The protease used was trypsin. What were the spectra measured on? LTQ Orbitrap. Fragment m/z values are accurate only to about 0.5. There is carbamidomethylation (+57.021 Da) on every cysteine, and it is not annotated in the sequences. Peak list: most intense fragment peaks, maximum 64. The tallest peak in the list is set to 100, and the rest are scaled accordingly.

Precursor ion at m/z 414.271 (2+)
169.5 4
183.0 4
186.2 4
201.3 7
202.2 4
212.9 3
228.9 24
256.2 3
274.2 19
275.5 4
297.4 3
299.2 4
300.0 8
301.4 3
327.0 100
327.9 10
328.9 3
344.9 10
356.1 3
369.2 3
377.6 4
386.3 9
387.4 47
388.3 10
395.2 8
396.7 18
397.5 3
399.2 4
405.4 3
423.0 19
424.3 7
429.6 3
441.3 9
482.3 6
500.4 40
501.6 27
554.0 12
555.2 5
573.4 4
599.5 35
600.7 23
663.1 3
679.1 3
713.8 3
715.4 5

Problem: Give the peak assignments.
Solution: b2 = 228.9; y2-H2O = 256.2; y2 = 274.2; y3-H2O = 369.2; y3 = 387.4; y3 iso1 = 388.3; b4 = 441.3; y4 = 500.4; y5 = 599.5

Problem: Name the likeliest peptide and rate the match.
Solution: LDVILVR
Match confidence: fairly confident, 90%